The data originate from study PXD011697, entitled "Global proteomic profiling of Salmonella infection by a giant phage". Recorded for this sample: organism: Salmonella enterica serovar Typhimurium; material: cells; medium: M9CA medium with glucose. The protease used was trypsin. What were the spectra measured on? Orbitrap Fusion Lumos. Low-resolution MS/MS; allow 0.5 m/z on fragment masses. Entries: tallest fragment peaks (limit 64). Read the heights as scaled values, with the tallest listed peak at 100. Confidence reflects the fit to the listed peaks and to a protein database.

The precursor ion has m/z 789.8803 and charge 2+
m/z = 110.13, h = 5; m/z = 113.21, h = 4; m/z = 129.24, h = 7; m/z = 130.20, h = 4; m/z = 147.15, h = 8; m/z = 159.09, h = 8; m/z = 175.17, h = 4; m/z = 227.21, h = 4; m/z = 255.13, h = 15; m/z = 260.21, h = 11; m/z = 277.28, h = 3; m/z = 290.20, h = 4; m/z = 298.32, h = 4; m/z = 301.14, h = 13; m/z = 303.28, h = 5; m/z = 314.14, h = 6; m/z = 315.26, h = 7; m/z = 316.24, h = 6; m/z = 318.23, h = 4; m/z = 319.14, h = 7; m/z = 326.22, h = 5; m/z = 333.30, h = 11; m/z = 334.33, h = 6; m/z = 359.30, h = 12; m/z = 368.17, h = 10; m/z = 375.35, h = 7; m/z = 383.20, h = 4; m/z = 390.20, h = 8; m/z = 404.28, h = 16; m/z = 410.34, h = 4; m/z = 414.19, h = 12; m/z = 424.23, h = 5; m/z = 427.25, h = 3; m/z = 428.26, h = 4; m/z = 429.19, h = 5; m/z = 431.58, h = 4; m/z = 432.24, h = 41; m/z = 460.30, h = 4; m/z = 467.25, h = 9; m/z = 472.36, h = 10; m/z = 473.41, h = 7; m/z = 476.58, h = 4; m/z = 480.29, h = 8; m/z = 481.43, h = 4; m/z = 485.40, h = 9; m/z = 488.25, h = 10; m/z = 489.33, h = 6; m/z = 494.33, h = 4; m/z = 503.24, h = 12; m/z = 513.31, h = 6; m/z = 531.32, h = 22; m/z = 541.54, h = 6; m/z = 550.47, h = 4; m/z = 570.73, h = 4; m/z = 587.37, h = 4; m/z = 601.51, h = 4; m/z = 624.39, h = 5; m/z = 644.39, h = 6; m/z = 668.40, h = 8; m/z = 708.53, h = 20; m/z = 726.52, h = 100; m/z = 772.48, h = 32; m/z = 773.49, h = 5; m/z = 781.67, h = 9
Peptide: (+26)-NNAGGHANHSLFWK
Confidence: fairly confident, 90%
Monoisotopic mass: 1577.7488 Da | Intensity explained: 14% | Bond coverage: 6 of 13 | Measured neutral mass: 1577.746 Da
Fragment ions:
H immonium: 110.13
a1: 113.21
y1: 147.15
W immonium: 159.09
a2: 227.21
b2: 255.13
a3: 298.32
y2-18: 315.26
b3: 326.22
y2: 333.30
b4: 383.20
y3: 480.29